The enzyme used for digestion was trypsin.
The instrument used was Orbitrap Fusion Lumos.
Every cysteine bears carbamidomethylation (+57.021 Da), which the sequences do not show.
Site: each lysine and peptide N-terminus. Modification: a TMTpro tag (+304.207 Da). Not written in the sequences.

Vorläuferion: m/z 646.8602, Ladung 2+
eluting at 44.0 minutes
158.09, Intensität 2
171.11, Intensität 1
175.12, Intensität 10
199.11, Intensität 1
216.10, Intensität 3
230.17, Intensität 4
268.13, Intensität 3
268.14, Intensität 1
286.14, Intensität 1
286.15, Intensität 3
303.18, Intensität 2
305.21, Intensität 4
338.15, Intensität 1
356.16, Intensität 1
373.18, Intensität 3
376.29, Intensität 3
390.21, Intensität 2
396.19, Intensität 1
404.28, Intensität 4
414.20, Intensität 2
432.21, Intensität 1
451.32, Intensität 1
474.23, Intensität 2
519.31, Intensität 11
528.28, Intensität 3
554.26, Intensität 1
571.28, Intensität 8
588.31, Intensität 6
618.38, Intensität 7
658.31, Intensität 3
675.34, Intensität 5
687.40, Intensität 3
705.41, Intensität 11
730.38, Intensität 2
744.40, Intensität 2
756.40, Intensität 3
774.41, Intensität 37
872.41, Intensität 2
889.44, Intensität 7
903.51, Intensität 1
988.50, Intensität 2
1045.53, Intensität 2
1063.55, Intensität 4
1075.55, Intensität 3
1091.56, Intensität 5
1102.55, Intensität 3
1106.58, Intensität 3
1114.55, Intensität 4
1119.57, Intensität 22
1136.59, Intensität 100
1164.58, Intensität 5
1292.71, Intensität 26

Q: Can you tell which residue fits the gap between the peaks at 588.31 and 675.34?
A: It works out to 87.03, which fits serine (S) (residue mass 87.03).

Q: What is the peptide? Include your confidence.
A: VDVSPTSQR (99%)

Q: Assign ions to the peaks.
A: 158.09 [y1-NH3+]; 175.12 [y1+]; 286.14 [internal SPT]; 286.15 [y2-NH3+]; 303.18 [y2+]; 305.21 [tag ion]; 373.18 [y3-NH3+]; 376.29 [a1+]; 390.21 [y3+]; 404.28 [b1+]; 414.20 [internal PTSQ]; 474.23 [y4-NH3+]; 519.31 [b2+]; 571.28 [y5-NH3+]; 588.31 [y5+]; 618.38 [b3+]; 658.31 [y6-NH3+]; 675.34 [y6+]; 687.40 [b4-H2O+]; 705.41 [b4+]; 756.40 [y7-H2O+]; 774.41 [y7+]; 872.41 [y8-NH3+]; 889.44 [y8+]; 903.51 [b6+]; 1292.71 [precursor+]

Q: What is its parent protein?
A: Aconitate hydratase, mitochondrial (Aco2, Q99KI0), residues 556 to 564.

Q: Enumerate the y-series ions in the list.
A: y1, y2, y3, y5, y6, y7 and y8.

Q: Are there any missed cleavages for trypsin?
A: No missed cleavages.

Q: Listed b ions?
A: b1, b2, b3, b4 and b6.